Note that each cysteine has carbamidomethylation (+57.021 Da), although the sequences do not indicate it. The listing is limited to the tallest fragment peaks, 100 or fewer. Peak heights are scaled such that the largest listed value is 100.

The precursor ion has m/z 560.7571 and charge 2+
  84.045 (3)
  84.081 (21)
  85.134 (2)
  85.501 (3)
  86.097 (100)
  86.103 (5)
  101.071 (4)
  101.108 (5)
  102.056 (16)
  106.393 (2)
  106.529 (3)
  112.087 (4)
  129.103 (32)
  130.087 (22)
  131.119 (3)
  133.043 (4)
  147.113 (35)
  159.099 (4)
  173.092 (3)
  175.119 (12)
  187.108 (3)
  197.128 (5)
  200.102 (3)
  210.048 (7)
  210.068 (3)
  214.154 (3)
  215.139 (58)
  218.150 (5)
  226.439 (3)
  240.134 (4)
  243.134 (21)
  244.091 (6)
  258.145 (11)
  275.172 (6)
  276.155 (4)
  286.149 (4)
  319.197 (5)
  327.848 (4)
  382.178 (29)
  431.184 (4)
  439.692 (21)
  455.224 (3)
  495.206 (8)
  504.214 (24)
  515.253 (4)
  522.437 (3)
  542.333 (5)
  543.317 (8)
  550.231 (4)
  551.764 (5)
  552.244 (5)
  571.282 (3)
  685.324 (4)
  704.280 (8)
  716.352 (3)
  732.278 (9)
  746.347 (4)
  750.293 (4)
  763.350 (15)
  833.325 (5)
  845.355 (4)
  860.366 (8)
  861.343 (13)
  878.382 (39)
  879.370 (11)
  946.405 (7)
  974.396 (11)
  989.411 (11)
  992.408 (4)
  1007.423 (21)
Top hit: LEDGRNCEK (0.99)
Mods: only the fixed ones
Elemental formula: C43H73N15O18S
Mass error: +1.6 ppm
Intensity explained: 76%
Backbone bonds with an ion: 7 of 8
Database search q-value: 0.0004
Protein's organism: Caenorhabditis elegans
Residues whose order the peaks leave open: G4-R5
Identified fragments: 84.045: imm(E-18), 84.081: imm(K-17), 86.097: imm(L/I), 101.108: imm(K), 102.056: imm(E), 112.087: imm(R-17), 129.103: y1-18, 130.087: y1-17, 133.043: imm(C(cam)), 147.113: y1, 215.139: a2, 243.134: b2, 258.145: y2-18, 276.155: y2, 382.178: y6^2, 431.184: int. RNC, 439.692: y7^2, 495.206: y8-18^2, 504.214: y8^2, 550.231: y4, 552.244: parent-17^2, 571.282: b5, 685.324: b6, 763.350: y6, 845.355: b7, 860.366: y7-18, 861.343: y7-17, 878.382: y7, 946.405: a8, 974.396: b8, 989.411: y8-18, 1007.423: y8

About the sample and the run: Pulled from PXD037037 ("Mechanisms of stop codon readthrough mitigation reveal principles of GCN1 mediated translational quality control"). Species in the dataset: Caenorhabditis elegans and Homo sapiens. The sample was digested using trypsin. Instrument: Q Exactive HF (fragmentation by HCD).